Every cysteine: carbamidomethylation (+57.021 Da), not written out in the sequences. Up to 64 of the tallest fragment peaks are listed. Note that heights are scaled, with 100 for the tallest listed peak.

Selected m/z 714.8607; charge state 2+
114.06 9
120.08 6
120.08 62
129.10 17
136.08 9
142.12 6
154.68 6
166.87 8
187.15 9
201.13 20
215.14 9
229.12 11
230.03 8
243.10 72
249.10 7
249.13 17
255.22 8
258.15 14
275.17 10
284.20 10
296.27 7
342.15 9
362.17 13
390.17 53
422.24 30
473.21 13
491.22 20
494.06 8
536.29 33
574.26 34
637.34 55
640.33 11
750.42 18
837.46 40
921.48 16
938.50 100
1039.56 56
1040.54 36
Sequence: (ac)-AEFTTSLTNFQK
Estimated confidence: very strong, 99%
Modified residues: acetylation on the N-terminus; Elemental formula: C64H97N15O22; Calculated mass: 1427.6933 Da; Bonds covered: 10 of 11
Labelled peaks:
114.06,b1
120.08,imm(F)
129.10,y1-H2O
187.15,LT-CO internal
201.13,SL internal
215.14,LT internal
243.10,b2
249.13,FT internal
258.15,y2-NH3
275.17,y2
362.17,a3
390.17,b3
422.24,y3
473.21,b4-H2O
491.22,b4
536.29,y4
574.26,b5-H2O
637.34,y5
750.42,y6
837.46,y7
921.48,y8-NH3
938.50,y8
1039.56,y9

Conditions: The biological material was derived from Homo sapiens. These are HCD spectra.